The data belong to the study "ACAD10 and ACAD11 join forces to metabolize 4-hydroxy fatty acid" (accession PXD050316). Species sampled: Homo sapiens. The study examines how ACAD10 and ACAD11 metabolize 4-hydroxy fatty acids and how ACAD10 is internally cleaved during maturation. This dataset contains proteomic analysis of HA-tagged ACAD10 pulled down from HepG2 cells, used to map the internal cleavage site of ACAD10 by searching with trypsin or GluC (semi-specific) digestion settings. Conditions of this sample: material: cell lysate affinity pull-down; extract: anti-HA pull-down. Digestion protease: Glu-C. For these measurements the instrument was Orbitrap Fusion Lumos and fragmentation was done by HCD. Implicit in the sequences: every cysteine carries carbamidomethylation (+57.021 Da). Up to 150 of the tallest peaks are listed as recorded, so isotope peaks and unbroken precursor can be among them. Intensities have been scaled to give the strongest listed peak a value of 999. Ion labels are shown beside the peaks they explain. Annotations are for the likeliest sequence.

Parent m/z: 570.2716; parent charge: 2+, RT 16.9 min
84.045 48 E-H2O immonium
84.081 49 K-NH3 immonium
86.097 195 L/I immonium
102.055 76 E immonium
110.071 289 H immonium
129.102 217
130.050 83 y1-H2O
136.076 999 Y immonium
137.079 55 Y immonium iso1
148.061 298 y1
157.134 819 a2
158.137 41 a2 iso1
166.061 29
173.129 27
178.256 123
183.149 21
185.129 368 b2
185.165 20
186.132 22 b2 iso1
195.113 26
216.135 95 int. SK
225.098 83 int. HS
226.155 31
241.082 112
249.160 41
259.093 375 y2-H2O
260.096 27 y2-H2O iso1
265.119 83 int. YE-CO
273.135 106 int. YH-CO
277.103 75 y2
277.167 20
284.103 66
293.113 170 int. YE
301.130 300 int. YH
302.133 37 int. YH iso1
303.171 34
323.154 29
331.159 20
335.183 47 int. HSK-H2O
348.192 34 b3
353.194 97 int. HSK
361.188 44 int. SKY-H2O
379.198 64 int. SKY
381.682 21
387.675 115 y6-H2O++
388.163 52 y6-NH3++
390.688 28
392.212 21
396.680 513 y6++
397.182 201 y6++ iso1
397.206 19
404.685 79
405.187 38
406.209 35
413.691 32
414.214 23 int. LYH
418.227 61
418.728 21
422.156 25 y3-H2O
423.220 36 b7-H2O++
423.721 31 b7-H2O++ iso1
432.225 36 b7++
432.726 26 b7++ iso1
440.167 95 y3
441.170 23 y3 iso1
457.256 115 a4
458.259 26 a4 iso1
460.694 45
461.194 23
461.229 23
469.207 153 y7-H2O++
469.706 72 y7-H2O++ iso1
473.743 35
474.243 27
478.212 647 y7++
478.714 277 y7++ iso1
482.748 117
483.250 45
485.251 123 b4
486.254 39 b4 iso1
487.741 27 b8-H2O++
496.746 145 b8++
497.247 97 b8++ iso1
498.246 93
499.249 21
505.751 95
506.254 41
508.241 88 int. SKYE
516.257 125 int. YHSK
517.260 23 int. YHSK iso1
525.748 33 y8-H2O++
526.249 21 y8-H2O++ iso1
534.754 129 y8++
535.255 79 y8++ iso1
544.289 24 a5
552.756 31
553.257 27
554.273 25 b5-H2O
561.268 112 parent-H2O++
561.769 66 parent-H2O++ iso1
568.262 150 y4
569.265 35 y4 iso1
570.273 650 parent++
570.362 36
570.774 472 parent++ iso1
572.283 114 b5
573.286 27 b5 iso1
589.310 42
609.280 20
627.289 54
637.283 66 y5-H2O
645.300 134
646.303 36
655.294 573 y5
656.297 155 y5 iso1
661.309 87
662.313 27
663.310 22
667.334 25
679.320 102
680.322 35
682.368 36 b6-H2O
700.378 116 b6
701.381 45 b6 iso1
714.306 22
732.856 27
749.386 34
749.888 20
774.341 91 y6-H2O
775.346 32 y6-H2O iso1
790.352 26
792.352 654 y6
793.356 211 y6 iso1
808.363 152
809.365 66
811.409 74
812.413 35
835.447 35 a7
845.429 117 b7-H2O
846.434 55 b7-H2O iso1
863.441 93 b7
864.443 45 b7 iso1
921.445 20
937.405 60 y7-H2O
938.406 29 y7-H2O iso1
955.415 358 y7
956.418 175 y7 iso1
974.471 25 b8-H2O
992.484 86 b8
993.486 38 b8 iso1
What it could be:
* ALYHSKYEE	secure
PTMs: none
Chemical formula: C52H74N12O17
Share of listed intensity explained: 82%
Bonds covered: 8 of 8
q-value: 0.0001
Protein match: Keratin, type II cytoskeletal 2 epidermal (KRT2, P35908)
Observed mass: 1138.529 Da
Stretches of unproven order: none